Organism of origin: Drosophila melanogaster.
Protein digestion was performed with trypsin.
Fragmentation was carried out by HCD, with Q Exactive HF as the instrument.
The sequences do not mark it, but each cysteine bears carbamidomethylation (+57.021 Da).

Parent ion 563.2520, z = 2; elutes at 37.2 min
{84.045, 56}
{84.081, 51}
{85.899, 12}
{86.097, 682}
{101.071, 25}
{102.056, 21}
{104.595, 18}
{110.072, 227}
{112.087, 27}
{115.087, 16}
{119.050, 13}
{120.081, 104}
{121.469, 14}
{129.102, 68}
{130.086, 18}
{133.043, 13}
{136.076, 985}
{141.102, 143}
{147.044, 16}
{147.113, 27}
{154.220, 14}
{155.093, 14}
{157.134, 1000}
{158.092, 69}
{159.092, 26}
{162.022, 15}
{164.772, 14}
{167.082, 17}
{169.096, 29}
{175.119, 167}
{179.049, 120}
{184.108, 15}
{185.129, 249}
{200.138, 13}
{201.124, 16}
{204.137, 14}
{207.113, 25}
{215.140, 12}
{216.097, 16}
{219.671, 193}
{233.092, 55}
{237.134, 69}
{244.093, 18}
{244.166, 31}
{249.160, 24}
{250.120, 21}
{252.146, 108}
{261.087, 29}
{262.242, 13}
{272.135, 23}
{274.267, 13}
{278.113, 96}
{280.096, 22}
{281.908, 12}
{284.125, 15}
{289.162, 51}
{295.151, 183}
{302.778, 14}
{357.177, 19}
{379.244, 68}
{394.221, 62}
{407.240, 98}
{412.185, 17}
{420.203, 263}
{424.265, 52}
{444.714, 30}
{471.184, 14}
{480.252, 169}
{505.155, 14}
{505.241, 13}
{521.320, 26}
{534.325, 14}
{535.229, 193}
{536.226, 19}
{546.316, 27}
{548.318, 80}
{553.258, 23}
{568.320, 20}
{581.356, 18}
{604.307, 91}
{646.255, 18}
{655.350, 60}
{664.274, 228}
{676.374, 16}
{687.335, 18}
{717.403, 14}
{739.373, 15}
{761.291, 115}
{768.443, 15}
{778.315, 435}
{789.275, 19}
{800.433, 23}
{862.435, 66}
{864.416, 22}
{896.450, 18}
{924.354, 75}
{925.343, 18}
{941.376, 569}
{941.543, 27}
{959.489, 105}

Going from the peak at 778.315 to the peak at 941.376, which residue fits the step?
The residue mass of tyrosine (Y) is 163.063, which matches the gap of 163.061.

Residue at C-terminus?
Arginine [R].

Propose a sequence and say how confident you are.
  AIYNEDMNR, probability 99%

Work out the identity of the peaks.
{"84.045": "imm(E-H2O)", "86.097": "imm(L/I)", "102.056": "imm(E)", "112.087": "imm(R-NH3)", "136.076": "imm(Y)", "157.134": "a2", "158.092": "y1-NH3", "175.119": "y1", "185.129": "b2", "216.097": "int NE-CO", "244.093": "int NE", "250.120": "int YN-CO", "272.135": "y2-NH3", "278.113": "int YN", "289.162": "y2", "420.203": "y3", "535.229": "y4", "646.255": "y5-H2O", "664.274": "y5", "761.291": "y6-NH3", "778.315": "y6", "924.354": "y7-NH3", "941.376": "y7"}

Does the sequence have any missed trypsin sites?
Count: 0.

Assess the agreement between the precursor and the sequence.
Theoretical m/z = 563.2533, thus error = -2.3 ppm.

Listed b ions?
b2.